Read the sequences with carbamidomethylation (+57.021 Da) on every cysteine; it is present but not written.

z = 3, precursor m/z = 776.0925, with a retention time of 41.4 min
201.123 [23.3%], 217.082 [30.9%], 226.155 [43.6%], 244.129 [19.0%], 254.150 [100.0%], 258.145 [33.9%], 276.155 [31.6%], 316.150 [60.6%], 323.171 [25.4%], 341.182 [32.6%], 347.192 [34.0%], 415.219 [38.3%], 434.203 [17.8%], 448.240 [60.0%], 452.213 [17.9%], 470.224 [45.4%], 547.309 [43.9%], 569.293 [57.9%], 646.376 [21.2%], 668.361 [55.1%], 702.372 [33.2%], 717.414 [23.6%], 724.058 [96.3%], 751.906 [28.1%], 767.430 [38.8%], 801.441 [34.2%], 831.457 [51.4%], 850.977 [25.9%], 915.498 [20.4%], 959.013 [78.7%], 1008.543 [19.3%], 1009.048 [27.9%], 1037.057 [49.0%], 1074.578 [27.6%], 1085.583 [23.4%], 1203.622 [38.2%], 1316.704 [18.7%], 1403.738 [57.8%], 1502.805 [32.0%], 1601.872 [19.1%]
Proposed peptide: GVPGVSEVVVSLEDKNAVVTAEK
Confidence: firm
Runners-up: none found
Mods: none | Molecular formula: C101H172N26O36 | Precursor mass error: +5.5 ppm | Explained intensity: 90% | Bonds covered: 19 of 22 | Residues whose order the peaks leave open: G1-V2, D14-K15, E22-K23
Peak annotations: 201.123 [int SL] | 217.082 [int SE] | 226.155 [a3] | 244.129 [int DK] | 254.150 [b3] | 258.145 [y2-H2O] | 276.155 [y2] | 316.150 [int VSE] | 341.182 [int PGVS] | 347.192 [y3] | 415.219 [int VSEV] | 448.240 [y4] | 470.224 [int PGVSE] | 547.309 [y5] | 569.293 [int PGVSEV] | 646.376 [y6] | 702.372 [y13^2] | 717.414 [y7] | 724.058 [y21^3] | 751.906 [y14^2] | 801.441 [y15^2] | 831.457 [y8] | 850.977 [y16^2] | 915.498 [y17^2] | 959.013 [y18^2] | 1008.543 [y19^2] | 1009.048 [y19^2 iso1] | 1037.057 [y20^2] | 1074.578 [y10] | 1085.583 [y21^2] | 1203.622 [y11] | 1316.704 [y12] | 1403.738 [y13] | 1502.805 [y14] | 1601.872 [y15]

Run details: The sample was prepared from Roseburia intestinalis L1-82. Sample details: strain: L1-82; genome: PRJNA30005; medium: YCFA with 0.5% glucose; time: mid-exponential phase. Cleaved with trypsin. Instrument and fragmentation method: Q Exactive, HCD.